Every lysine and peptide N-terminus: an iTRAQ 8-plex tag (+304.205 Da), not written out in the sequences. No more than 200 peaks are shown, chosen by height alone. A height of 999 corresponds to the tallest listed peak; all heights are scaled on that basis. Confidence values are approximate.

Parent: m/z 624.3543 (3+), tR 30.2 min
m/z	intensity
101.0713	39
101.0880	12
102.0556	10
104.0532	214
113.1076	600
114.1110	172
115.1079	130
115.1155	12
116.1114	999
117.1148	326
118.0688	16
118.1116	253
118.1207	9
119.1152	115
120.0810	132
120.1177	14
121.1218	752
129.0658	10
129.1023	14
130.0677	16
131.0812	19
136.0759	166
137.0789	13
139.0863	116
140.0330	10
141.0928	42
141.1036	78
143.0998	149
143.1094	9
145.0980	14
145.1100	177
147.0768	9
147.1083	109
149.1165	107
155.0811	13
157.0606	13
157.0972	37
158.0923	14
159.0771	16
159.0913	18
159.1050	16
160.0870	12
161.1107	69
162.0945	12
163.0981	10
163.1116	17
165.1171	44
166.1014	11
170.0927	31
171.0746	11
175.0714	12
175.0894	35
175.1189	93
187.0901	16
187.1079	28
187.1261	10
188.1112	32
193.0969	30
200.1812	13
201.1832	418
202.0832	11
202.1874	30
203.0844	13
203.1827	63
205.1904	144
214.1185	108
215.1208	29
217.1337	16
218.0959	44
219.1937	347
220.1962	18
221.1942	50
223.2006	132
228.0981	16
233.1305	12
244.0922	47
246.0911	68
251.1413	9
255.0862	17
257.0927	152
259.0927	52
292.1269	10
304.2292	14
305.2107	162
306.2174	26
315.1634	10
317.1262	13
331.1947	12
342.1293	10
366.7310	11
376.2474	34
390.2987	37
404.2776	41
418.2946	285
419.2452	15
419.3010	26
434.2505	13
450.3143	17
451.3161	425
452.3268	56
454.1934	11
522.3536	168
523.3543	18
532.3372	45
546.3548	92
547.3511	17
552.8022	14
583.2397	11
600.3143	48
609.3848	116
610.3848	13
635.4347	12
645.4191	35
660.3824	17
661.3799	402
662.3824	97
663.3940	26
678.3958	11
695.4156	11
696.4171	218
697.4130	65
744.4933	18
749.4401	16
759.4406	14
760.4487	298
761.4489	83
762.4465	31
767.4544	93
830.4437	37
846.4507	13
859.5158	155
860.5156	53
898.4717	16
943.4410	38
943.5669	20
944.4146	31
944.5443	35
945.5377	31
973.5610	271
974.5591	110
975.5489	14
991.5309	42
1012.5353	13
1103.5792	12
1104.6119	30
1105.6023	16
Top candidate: IQDVVNMASSAK
Chance of being right: 0.99
Other candidates: -
Theoretical neutral mass: 1870.0444 Da
Error: -1.8 ppm
Cleavages seen: 11 of 11
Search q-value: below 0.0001
Species: Acanthochromis polyacanthus
Measured neutral mass: 1870.041 Da
Peak annotations:
y1	451.32
y2	522.35
y3	609.38
y4	696.42
y5	767.45
y7	1012.54
b1	418.29
b2	546.35
b3	661.38
b4	760.45
b5	859.52
b6	973.56
y5-H2O	749.44
a1	390.30
int. AS-CO	131.08
int. SS-CO	147.08
int. SS-H2O	157.06
int. AS	159.08
int. SS	175.07
int. MA-CO	175.09
int. MA	203.08
int. VN	214.12
int. NM-CO	218.10
int. QD	244.09
int. NM	246.09
int. NMA	317.13
Imm-Q	101.07
Imm-M	104.05
cleaved tag	305.21
tag reporter	113.11
tag reporter	114.11
tag reporter	115.11
tag reporter	115.12
tag reporter	116.11
tag reporter	117.11
tag reporter	118.11
tag reporter	118.12
tag reporter	119.12
tag reporter	120.12
tag reporter	121.12
int. VN 13C	215.12
cleaved tag 13C	306.22
b1 13C	419.30
y2 13C	523.35
y3 13C	610.38
b3 13C	662.38
b4 13C	761.45
b4 13C2	762.45
b5 13C	860.52
b6 13C	974.56

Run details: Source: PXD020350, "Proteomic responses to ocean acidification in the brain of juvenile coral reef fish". Taxonomy: Acanthochromis polyacanthus. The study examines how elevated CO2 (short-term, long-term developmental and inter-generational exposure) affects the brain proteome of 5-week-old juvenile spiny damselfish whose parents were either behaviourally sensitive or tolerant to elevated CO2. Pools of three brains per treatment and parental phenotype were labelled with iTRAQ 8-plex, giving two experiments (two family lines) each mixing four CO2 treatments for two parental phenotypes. Whole brain proteins from AllPrep flow-through, acetone precipitated, urea lysis, trypsin digestion, Sep-Pak desalting, iTRAQ 8-plex labelling of pooled samples, SCX fractionation into 15 fractions, nanoLC-MS/MS on Q Exactive HF, positive mode, top-10 HCD, three technical replicates. Experimental condition: material: whole brain; time: juvenile, 5 weeks old; extract: protein, tryptic peptides, SCX fractionated; mixed channels: control and elevated CO2 (short-term, long-term, inter-generational) for sensitive and tolerant parental phenotypes. Enzymatic digestion was performed using trypsin. Tandem mass spectra were obtained on Q Exactive HF.